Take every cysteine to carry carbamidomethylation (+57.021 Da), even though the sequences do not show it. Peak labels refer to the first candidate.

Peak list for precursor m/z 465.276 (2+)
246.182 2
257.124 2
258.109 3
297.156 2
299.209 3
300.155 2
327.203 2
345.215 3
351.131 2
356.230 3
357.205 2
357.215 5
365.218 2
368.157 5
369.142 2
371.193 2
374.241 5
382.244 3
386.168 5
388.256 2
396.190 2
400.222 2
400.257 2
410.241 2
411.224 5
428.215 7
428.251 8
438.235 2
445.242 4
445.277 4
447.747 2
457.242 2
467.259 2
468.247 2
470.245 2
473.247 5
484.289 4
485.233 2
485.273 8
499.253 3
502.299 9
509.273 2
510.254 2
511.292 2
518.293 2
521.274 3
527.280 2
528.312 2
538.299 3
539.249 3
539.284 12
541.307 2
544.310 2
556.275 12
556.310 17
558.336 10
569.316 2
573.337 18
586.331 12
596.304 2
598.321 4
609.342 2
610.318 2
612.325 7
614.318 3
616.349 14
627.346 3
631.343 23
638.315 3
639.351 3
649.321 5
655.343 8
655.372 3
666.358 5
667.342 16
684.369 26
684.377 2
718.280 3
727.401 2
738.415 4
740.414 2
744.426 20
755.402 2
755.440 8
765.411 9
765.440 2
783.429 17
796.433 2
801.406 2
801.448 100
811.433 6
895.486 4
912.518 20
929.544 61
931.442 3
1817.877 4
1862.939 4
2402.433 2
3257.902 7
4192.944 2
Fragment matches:
y2 +VK 246.18
y3 +Q 374.24
y4 +Q 502.30
y5 +E 631.34
y6 +L 744.43
y7 +G 801.45
b3 +KGL 299.21
b4 +E 428.25
b5 +Q 556.31
b6 +Q 684.37
y3-18 356.23
y3-17 357.22
y4-18 484.29
y4-17 485.27
y5-17 614.32
y6-17 727.40
b4-18 410.24
b4-17 411.22
b5-18 538.30
b5-17 539.28
b6-18 666.36
b6-17 667.34
a4 400.26
a5 528.31
prec 929.54
int. QQ 257.12
int. EQ 258.11
int. GLE 300.16
int. EQQ-18 368.16
int. LEQ 371.19
int. EQQ 386.17
int. GLEQ 428.22
int. EQQV 485.23
int. LEQQ 499.25
Candidate peptides: {"KGLEQQVK": 0.99}
Elemental formula: C40H72N12O13 | Calculated mass: 928.5342 Da | Bonds covered: 6 of 7 | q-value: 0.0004 | Precursor neutral mass: 928.537 Da

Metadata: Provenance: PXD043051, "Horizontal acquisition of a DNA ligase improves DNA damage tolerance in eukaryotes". Derived from Adineta vaga. Experimental condition: material: whole animal soluble protein extract. Protein digestion was performed with trypsin. The mass spectrometer was timsTOF Pro.